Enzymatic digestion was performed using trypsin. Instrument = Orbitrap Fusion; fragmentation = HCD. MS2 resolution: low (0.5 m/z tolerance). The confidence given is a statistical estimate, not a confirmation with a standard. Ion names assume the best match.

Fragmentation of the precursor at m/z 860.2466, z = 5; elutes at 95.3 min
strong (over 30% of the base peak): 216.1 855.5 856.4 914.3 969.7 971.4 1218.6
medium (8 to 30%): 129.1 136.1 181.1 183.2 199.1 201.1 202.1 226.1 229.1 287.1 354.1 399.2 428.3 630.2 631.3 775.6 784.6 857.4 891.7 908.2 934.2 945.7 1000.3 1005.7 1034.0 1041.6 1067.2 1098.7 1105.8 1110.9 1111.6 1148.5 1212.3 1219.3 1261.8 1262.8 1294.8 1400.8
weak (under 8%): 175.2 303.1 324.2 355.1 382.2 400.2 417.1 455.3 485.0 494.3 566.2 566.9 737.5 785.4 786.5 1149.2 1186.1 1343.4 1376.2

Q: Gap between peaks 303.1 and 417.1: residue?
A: The match is asparagine (N): gap 114.0, residue mass 114.0.

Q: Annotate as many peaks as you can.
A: y1 +R = 175.2, y5 = 630.2, y9^2+ = 566.2, y27^3+ = 1000.3, y28^3+ +T = 1034.0, y29^3+ +V = 1067.2, y32^3+ +IIM = 1186.1, b2 +SQ = 216.1, b3 +S = 303.1, b4 +N = 417.1, b21^2+ = 1149.2, b2-NH3 = 199.1, b4-H2O = 399.2, b19-H2O^2+ = 1005.7, y7^2+ or b8^2+ = 428.3, y7 or b8 = 855.5, y30^3+ or b31^3+ = 1110.9, y31^3+ or b32^3+ = 1148.5, immonium Y = 136.1, y5 iso1 = 631.3

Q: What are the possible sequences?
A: SQSNPMPIIMVTAKGEEVDRIVGLEIGADDYIPKPFNPR (0.99)

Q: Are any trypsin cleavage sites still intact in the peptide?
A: The sequence shows 2: after K14 and R20.